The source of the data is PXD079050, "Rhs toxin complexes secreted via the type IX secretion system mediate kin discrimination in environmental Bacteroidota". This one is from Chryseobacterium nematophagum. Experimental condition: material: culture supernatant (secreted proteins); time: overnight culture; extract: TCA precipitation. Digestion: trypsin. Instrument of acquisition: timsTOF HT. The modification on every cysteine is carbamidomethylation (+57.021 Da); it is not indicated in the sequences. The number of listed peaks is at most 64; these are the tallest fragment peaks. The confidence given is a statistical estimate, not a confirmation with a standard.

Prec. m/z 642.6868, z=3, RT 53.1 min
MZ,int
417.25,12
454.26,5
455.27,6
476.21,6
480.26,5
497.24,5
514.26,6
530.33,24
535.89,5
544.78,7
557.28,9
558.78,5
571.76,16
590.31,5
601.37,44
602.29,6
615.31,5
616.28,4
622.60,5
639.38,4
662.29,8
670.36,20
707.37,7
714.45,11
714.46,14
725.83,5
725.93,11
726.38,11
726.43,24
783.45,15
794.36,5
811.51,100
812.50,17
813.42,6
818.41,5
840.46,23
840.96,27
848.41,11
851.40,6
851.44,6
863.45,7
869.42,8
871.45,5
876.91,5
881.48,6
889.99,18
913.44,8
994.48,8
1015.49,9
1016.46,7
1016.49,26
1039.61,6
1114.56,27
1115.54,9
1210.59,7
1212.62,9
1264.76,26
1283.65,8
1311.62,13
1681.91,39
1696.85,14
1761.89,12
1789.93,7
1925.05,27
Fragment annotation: y3+ +ELR at 417.25, y4+ +I at 530.33, y5+ +A at 601.37, y6+ +L at 714.45, y7+ +P at 811.51, y9+ +EV at 1039.61, y11+ +PK at 1264.76, y12++ +W at 725.93, y13++ +D at 783.45, y14++ +N at 840.46, y15++ +V at 889.99, b4+ at 476.21, b5+ +W at 662.29, b8+ +PKE at 1016.49, b9+ +V at 1115.54, b10+ +P at 1212.62, y15-NH3++ at 881.48, b7-H2O+ at 869.42, internal PKEV at 454.26, y14++ M+1 at 840.96
Possible peptides: {"FVNDWPKEVPLAIELR": 0.99}
Mods: none
Chemical formula: C91H140N22O24
Theoretical neutral mass: 1925.0411 Da
Matched intensity: 48%
Backbone bonds with an ion: 12 of 15
Observed mass: 1925.039 Da
Order not shown by the fragments: P6-K7, E14-R16